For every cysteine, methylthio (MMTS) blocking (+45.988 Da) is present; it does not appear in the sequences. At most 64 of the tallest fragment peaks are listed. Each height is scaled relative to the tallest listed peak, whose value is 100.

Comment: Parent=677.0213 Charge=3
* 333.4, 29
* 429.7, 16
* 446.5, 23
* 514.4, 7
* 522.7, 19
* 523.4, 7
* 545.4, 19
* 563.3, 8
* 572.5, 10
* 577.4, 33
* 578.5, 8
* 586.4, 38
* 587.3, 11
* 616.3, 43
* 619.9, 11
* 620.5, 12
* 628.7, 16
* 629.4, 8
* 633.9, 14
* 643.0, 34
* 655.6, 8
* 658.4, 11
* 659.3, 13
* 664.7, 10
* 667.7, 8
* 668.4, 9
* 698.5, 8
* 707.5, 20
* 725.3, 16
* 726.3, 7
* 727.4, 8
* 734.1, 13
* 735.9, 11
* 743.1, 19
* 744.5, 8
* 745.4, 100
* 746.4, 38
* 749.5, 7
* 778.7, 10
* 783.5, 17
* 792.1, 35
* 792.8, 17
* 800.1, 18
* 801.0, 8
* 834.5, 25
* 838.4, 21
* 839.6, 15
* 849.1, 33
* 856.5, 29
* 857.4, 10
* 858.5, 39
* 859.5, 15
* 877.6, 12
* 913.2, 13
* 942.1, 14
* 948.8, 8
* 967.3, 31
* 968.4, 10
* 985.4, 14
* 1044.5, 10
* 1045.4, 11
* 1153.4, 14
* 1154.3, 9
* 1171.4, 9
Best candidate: EQEKEVIEWIEAVIGEK, confident
Modifications: none; Formula: C91H145N21O31; Error: +0.3 ppm; Explained intensity: 57%; Backbone bonds with an ion: 8 of 16; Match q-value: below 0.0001; Protein: Calponin-homology (CH) domain-containing protein (BEMITA_LOCUS2284, A0A9P0A3S2); Neutral mass: 2028.042 Da; Residues the ladder does not order: E1-I7, G15-K17
Explained peaks:
| m/z | ion |
|---|---|
| 333.4 | y3 |
| 429.7 | y8^2 |
| 446.5 | y4 |
| 522.7 | y9^2 |
| 545.4 | y5 |
| 577.4 | b9-H2O^2 |
| 586.4 | b9^2 |
| 616.3 | y6 |
| 643.0 | b10^2 |
| 698.5 | b11-H2O^2 |
| 707.5 | b11^2 |
| 727.4 | y7-H2O |
| 734.1 | b12-H2O^2 |
| 743.1 | b12^2 |
| 745.4 | y7 |
| 746.4 | y7 M+1 |
| 838.4 | b7-H2O |
| 849.1 | b14^2 |
| 856.5 | b7 |
| 857.4 | b7 M+1 |
| 858.5 | y8 |
| 859.5 | y8 M+1 |
| 877.6 | b15^2 or y15-H2O^2 |
| 985.4 | b8 |
| 1044.5 | y9 |

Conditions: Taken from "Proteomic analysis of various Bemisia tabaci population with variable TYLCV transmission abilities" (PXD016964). The sample under study is from Bemisia tabaci. Conditions of this sample: material: whole adult insects; medium: cotton seedlings. Cleavage enzyme: trypsin. The mass spectrometer was LTQ Orbitrap Velos. Fragment masses are of low resolution, good to about 0.5 m/z.